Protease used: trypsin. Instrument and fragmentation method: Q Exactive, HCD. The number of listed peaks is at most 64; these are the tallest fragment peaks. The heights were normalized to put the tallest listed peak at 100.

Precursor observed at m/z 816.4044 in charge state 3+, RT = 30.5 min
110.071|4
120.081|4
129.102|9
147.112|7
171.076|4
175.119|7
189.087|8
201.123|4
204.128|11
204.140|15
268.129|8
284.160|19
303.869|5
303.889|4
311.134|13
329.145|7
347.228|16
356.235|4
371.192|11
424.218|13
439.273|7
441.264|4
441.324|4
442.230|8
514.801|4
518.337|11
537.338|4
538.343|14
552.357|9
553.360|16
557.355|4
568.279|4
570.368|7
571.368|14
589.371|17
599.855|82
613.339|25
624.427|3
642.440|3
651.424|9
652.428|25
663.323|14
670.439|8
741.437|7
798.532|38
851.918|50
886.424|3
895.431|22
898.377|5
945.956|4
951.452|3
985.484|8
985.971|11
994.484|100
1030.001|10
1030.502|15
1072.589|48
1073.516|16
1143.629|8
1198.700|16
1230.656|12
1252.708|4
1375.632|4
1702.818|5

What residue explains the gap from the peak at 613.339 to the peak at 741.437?
Between the peaks lies a gap of 128.098, matching lysine (K), for which the residue mass is 128.095.

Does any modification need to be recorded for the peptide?
Yes. Modification list: carbamidomethylation on C10.

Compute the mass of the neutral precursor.
2446.191 Da, from (m/z − 1.00728) × 3.

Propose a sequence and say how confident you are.
STLSAPTSPC[+57.0215]SQSAPSFKPNQVR
Posterior probability: 99%
Competing matches: none

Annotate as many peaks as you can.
[(120.081, "F immonium"), (171.076, "b2-18"), (175.119, "y1"), (189.087, "b2"), (201.123, "internal LS"), (284.160, "b3-18"), (371.192, "b4-18"), (442.230, "b5-18"), (613.339, "y5"), (741.437, "y6"), (851.918, "y15^2+"), (886.424, "y16-18^2+"), (895.431, "y16^2+"), (945.956, "y17^2+"), (985.484, "y18-18^2+"), (985.971, "y18-17^2+"), (994.484, "y18^2+"), (1030.001, "y19^2+"), (1030.502, "y19^2+ isotope"), (1072.589, "y9"), (1073.516, "y20^2+"), (1143.629, "y10"), (1230.656, "y11"), (1702.818, "y15")]

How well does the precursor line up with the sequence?
m/z (calc) = 816.4043; error = +0.1 ppm.

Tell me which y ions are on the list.
y1, y5, y6, y9, y10, y11, y15, y16, y17, y18, y19 and y20.